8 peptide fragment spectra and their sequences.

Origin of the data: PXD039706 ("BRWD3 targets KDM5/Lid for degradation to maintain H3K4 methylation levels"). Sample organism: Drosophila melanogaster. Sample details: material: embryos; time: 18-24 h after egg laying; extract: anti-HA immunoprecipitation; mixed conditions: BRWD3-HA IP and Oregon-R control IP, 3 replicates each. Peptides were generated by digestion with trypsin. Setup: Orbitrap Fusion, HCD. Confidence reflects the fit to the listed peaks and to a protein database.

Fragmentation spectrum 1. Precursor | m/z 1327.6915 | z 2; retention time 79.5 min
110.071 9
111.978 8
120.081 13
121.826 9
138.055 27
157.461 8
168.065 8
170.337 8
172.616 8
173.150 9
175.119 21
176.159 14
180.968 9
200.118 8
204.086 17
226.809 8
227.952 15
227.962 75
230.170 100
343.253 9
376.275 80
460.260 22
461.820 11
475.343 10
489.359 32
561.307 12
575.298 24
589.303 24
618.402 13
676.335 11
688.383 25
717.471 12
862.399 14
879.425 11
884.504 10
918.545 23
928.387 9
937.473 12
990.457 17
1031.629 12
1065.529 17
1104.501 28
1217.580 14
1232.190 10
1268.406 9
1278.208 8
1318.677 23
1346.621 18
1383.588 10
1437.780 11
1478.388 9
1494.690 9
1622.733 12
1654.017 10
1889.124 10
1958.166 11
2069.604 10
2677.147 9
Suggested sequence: [+229.1629]-TEESGEQNLEFEISNVEIK[+229.1629] at M+1 (prob. 99%)
Mods: a TMT 6/10/11-plex tag on the N-terminus and a TMT 6/10/11-plex tag on K19 | Backbone bonds with an ion: 14 of 18 | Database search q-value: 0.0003 | Species: Drosophila melanogaster | Stretches of unproven order: T1-E2, G5-E6, F11-E12, S14-N15
Assignments: immonium F 120.081, whole tag 230.170, y(1) 376.275, b(2) 460.260, y(2) 489.359, a(3) 561.307, b(3) 589.303, y(3) 618.402, b(4) 676.335, y(4) 717.471, b(6) 862.399, y(6) 918.545, b(7) 990.457, y(7) 1031.629, b(8) 1104.501, b(9) 1217.580, prec-NH3++ 1318.677, b(10) 1346.621, b(12) 1622.733

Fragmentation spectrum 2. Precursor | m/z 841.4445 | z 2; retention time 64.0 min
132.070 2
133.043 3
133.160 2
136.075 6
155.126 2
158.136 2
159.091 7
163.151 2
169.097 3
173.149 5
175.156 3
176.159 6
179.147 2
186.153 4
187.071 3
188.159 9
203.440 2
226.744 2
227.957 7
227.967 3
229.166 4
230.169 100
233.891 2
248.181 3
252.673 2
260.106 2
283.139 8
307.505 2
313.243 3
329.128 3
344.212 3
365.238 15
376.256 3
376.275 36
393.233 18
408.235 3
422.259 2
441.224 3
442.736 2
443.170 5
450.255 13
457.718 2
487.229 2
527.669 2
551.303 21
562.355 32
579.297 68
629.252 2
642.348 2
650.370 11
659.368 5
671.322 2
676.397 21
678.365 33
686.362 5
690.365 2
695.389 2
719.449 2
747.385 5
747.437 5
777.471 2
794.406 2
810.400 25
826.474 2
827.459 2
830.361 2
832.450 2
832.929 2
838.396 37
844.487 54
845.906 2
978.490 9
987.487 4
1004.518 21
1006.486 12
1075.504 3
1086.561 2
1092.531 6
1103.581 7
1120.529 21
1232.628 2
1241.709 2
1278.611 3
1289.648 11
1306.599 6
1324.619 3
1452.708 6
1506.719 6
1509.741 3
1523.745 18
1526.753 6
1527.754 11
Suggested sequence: [+229.1629]-YGEVC[+57.0215]PANWK[+229.1629] (prob. 99%)
Mods: a TMT 6/10/11-plex tag on the N-terminus, carbamidomethylation on C5 and a TMT 6/10/11-plex tag on K10 | Backbone bonds with an ion: 9 of 9 | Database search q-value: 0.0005 | Stretches of unproven order: none
Assignments: immonium C(cam) 133.043, immonium Y 136.075, immonium W 159.091, int. PA 169.097, int. GE 187.071, whole tag 230.169, int. VC[+57.0215] 260.106, int. PAN 283.139, int. C[+57.0215]PA 329.128, a(1) 365.238, y(1) 376.275, b(1) 393.233, a(2) 422.259, int. C[+57.0215]PAN 443.170, b(2) 450.255, a(3) 551.303, y(2) 562.355, b(3) 579.297, a(4) 650.370, y(3)-NH3 659.368, y(3) 676.397, b(4) 678.365, y(4) 747.437, a(5) 810.400, y(5)-NH3 827.459, prec-NH3++ 832.929, b(5) 838.396, y(5) 844.487, a(7) 978.490, y(6)-NH3 987.487, y(6) 1004.518, b(7) 1006.486, y(7)-NH3 1086.561, a(8) 1092.531, y(7) 1103.581, b(8) 1120.529, y(8) 1232.628, a(9) 1278.611, y(9) 1289.648, b(9) 1306.599

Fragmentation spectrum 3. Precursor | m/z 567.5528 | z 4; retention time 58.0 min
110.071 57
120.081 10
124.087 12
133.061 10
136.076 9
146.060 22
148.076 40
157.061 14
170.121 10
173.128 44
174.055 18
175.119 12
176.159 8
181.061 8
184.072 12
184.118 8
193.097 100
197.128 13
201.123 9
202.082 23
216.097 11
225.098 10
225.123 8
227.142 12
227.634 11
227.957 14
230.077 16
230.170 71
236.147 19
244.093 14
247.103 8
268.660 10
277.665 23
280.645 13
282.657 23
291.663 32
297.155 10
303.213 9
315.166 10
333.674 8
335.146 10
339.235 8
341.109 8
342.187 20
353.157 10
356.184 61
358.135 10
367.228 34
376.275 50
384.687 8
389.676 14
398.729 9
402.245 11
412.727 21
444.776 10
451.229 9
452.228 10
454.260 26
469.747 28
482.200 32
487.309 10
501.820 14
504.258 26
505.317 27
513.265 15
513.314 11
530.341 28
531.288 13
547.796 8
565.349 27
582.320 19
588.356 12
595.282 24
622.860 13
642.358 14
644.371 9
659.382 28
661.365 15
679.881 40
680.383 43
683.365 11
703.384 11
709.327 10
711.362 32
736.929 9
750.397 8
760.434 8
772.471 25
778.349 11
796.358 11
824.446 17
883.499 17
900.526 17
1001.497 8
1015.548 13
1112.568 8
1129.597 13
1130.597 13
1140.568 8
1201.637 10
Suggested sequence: HSQELNSINDQLENLRK[+229.1629] (prob. 99%)
Mods: a TMT 6/10/11-plex tag on K17 | Backbone bonds with an ion: 11 of 16 | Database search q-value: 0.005 | Stretches of unproven order: H1-S2, Q11-L12, E13-R16
Assignments: immonium H 110.071, b(2) 225.098, whole tag 230.170, b(3)-H2O 335.146, b(3) 353.157, y(1) 376.275, b(7)-H2O++ 389.676, y(5)++ 444.776, b(4) 482.200, y(7)++ 565.349, b(5) 595.282, y(8)++ 622.860, y(9)++ 679.881, y(9)++ isotope 680.383, b(6) 709.327, b(7)-H2O 778.349, b(7) 796.358

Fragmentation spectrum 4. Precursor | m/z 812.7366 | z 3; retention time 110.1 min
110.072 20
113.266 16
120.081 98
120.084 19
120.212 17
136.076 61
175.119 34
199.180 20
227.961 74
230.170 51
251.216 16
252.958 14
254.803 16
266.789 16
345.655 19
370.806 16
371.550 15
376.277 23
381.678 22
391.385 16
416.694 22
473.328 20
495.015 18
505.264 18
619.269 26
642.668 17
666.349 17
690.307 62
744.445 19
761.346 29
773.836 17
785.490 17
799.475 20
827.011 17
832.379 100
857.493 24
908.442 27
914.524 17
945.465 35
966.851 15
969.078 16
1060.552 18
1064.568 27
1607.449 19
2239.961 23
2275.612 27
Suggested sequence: [+229.1629]-DC[+57.0215]GGAAAILGTFYAAVQC[+57.0215]GFR at M+2 (prob. 90%)
Mods: a TMT 6/10/11-plex tag on the N-terminus, carbamidomethylation on C2 and carbamidomethylation on C18 | Backbone bonds with an ion: 7 of 20 | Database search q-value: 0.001 | Species: Drosophila melanogaster | Stretches of unproven order: D1-G4, L9-Y13, A14-F20
Assignments: immonium F 120.081, immonium Y 136.076, y(1) 175.119, whole tag 230.170, b(4) 619.269, b(5) 690.307, b(6) 761.346, b(7) 832.379, y(8) 908.442, b(8) 945.465

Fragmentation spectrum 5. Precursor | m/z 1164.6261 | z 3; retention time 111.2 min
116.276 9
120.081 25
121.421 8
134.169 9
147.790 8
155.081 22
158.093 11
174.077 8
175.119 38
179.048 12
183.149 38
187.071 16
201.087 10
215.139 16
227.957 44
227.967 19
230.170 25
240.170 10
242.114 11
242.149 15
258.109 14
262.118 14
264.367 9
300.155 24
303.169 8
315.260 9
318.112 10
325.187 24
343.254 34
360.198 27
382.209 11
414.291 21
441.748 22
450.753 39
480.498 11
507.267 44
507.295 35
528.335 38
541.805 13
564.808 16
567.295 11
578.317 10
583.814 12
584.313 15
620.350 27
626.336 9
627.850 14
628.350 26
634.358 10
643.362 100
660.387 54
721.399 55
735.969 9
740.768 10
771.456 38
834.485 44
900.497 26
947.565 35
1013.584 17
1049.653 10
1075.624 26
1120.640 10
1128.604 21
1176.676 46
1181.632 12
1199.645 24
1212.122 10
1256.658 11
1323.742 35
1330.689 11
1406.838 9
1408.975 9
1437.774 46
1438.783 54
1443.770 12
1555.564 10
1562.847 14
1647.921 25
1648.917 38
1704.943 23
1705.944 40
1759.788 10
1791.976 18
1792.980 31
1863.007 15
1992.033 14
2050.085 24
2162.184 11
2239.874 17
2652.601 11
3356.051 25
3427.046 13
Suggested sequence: IANDK[+229.1629]ELDAMLGEASGPINFTQLLTLFANR (prob. 90%)
Mods: a TMT 6/10/11-plex tag on K5 | Backbone bonds with an ion: 22 of 29 | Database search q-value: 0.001 | Species: Drosophila melanogaster | Stretches of unproven order: I1-K5, G12-E13, P17-I18, A28-N29
Assignments: immonium F 120.081, int. GP 155.081, y(1)-NH3 158.093, y(1) 175.119, int. DA 187.071, int. EA 201.087, int. LT 215.139, whole tag 230.170, int. SGP 242.114, int. QL 242.149, int. GEA 258.109, int. NF 262.118, int. LDA 300.155, int. DAM 318.112, int. PIN 325.187, y(3) 360.198, int. GPIN 382.209, b(6)-H2O++ 441.748, b(6)++ 450.753, y(4) 507.267, b(7)++ 507.295, b(8)++ 564.808, y(5) 620.350, y(6) 721.399, b(5) 771.456, y(7) 834.485, b(6) 900.497, y(8) 947.565, b(7) 1013.584, y(9) 1075.624, b(8) 1128.604, y(10) 1176.676, b(9)-H2O 1181.632, b(9) 1199.645, y(11) 1323.742, b(10) 1330.689, y(12) 1437.774, y(12) isotope 1438.783, b(11) 1443.770, y(14) 1647.921, y(14) isotope 1648.917, y(15) 1704.943, y(15) isotope 1705.944, y(16) 1791.976, y(16) isotope 1792.980, y(17) 1863.007

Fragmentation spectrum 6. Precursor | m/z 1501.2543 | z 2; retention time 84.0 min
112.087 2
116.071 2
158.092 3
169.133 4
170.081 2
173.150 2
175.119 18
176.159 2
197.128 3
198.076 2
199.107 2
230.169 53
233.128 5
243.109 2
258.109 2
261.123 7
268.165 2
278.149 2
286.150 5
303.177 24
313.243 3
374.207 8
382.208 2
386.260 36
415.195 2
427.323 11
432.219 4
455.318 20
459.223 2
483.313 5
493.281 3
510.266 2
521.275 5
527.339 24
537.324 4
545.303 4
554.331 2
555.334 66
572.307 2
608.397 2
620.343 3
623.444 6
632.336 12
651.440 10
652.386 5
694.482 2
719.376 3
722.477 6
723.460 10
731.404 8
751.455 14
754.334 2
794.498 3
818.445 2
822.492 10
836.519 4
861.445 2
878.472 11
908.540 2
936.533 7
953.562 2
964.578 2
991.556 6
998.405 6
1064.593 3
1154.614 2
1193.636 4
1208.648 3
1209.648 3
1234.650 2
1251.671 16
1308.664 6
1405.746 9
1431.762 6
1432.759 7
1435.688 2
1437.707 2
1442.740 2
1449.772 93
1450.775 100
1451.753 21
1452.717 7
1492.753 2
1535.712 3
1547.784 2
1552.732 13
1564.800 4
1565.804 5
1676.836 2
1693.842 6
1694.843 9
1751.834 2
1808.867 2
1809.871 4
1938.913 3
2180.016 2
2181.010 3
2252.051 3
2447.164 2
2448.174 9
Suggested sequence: [+229.1629]-PK[+100.0160]PVANQEDEDPTPYLFVSLEQR (prob. 90%)
Mods: a TMT 6/10/11-plex tag on the N-terminus and succinylation on K2 | Backbone bonds with an ion: 20 of 22 | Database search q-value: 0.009 | Stretches of unproven order: P1-K2, P12-T13
Assignments: immonium R-NH3 112.087, y(1)-NH3 158.092, int. PV-CO 169.133, y(1) 175.119, int. PV 197.128, int. PT 199.107, whole tag 230.169, int. PY-CO 233.128, int. NQ 243.109, int. QE 258.109, int. PY 261.123, int. PVA 268.165, y(2)-NH3 286.150, y(2) 303.177, int. PYL 374.207, int. PVAN 382.208, y(3)-NH3 415.195, y(3) 432.219, int. PTPY 459.223, int. PVANQ 510.266, int. PYLF 521.275, a(2) 527.339, b(2)-H2O 537.324, y(4) 545.303, b(2) 555.334, int. PTPYL 572.307, int. PYLFV 620.343, y(5) 632.336, b(3) 652.386, int. PTPYLF 719.376, a(4) 723.460, y(6) 731.404, b(4) 751.455, a(5) 794.498, b(5) 822.492, y(7)-NH3 861.445, y(7) 878.472, a(6) 908.540, b(6) 936.533, y(8) 991.556, b(7) 1064.593, y(9) 1154.614, b(8) 1193.636, y(10)-NH3 1234.650, y(10) 1251.671, b(9) 1308.664, y(12)-H2O 1431.762, y(12)-H2O isotope 1432.759, b(10) 1437.707, y(12) 1449.772, y(12) isotope 1450.775, b(11)-NH3 1535.712, y(13)-NH3 1547.784, b(11) 1552.732, y(13) 1564.800, y(13) isotope 1565.804, y(14) 1693.842, y(14) isotope 1694.843, y(15) 1808.867, y(15) isotope 1809.871, y(18) 2180.016, y(18) isotope 2181.010, y(21) 2447.164

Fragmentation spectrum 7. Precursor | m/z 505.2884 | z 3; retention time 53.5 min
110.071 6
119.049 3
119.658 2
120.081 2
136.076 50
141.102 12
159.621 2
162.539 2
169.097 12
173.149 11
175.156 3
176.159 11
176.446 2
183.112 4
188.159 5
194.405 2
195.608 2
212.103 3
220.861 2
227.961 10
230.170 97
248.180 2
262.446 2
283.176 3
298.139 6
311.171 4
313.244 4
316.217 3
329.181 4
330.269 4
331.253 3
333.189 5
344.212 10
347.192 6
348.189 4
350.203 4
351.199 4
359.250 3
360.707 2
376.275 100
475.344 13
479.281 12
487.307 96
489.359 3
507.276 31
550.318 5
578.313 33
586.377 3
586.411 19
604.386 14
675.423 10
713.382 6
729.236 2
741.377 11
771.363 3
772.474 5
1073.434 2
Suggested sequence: [+229.1629]-NYAYPAEVK[+229.1629] at M+1 (prob. 99%)
Mods: a TMT 6/10/11-plex tag on the N-terminus and a TMT 6/10/11-plex tag on K9 | Backbone bonds with an ion: 8 of 8 | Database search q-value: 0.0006 | Species: Drosophila melanogaster | Stretches of unproven order: none
Assignments: immonium Y 136.076, int. PA-CO 141.102, int. PA 169.097, whole tag 230.170, int. PAE 298.139, a(1) 316.217, b(1) 344.212, y(1)-NH3 359.250, y(1) 376.275, y(2) 475.344, a(2) 479.281, b(2) 507.276, a(3) 550.318, b(3) 578.313, y(3)-H2O 586.377, y(3) 604.386, y(4) 675.423, a(4) 713.382, b(4) 741.377, y(5) 772.474

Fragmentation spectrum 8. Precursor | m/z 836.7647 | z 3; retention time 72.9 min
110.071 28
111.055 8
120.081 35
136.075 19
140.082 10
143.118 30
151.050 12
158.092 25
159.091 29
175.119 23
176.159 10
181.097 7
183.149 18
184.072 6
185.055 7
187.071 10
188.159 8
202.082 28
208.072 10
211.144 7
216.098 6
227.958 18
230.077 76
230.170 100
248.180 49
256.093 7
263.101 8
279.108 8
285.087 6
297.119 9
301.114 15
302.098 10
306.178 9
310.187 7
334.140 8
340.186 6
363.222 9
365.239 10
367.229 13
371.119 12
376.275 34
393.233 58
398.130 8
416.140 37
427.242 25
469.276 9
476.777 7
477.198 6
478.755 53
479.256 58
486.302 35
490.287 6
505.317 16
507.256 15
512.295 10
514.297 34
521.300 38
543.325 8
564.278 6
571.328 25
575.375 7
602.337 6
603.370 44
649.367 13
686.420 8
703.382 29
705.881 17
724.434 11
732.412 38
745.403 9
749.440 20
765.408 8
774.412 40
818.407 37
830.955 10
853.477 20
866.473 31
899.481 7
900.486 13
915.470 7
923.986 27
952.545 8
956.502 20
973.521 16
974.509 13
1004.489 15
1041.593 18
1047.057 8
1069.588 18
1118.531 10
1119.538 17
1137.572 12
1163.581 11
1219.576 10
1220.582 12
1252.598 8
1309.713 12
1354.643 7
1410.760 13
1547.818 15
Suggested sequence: [+229.1629]-HFPLEVTTTDYC[+57.0215]QSLPTIR at M+1 (prob. 99%)
Mods: a TMT 6/10/11-plex tag on the N-terminus and carbamidomethylation on C12 | Backbone bonds with an ion: 12 of 18 | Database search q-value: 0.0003 | Species: Drosophila melanogaster | Stretches of unproven order: C12-Q13, S14-L15, P16-I18
Assignments: immonium H 110.071, immonium F 120.081, immonium Y 136.075, y(1)-NH3 158.092, y(1) 175.119, whole tag 230.170, b(3)++ 306.178, int. PLE 340.186, b(1) 367.229, b(5)++ 427.242, y(4)-NH3 469.276, b(6)++ 476.777, y(8)-H2O++ 478.755, y(8)-H2O++ isotope 479.256, y(4) 486.302, b(2) 514.297, y(6) 686.420, b(4) 724.434, b(5) 853.477, b(6) 952.545, y(8)-H2O 956.502, y(8) 974.509, y(9) 1137.572, y(10) 1252.598